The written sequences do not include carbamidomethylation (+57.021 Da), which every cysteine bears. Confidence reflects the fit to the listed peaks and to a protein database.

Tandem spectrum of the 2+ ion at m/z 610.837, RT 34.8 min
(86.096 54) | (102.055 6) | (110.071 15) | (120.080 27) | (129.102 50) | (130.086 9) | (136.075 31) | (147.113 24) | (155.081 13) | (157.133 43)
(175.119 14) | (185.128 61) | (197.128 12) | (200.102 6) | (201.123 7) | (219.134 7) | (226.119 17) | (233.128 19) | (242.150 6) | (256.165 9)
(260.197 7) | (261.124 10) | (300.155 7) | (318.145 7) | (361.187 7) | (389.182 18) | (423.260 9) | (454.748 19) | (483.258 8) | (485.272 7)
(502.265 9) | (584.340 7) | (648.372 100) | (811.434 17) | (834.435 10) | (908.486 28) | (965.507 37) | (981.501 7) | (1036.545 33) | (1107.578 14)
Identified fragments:
147.113,y1 +K
260.197,y2 +L
423.260,y3 +Y
648.372,y5 +PQ
811.434,y6 +Y
908.486,y7 +P
454.748,y7++
965.507,y8 +G
483.258,y8++
1036.545,y9 +A
1107.578,y10 +A
185.128,b2 +LA
256.165,b3 +A
129.102,y1-H2O
130.086,y1-NH3
157.133,a2
155.081,int(GP)
200.102,int(AAG)
226.119,int(PQ)
233.128,int(PY-CO)
261.124,int(PY)
318.145,int(GPY)
389.182,int(YPQ)
502.265,int(PQYL)
86.096,L/I immonium
136.075,Y immonium
Match: LAAGPYPQYLK - secure, 99%
Molecular formula: C59H89N13O15; Theoretical neutral mass: 1219.6601 Da; Intensity explained: 82%; Bond coverage: 9 of 10; Neutral mass: 1219.659 Da

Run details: Organism(s): Prevotella intermedia ATCC 25611 = DSM 20706. Conditions of this sample: strain: ATCC 25611; medium: brain-heart infusion and tryptic soy broth with hemin, vitamin K and cysteine; time: 24 h growth. Protease for the digest: trypsin. For these measurements the instrument was Orbitrap Fusion Lumos.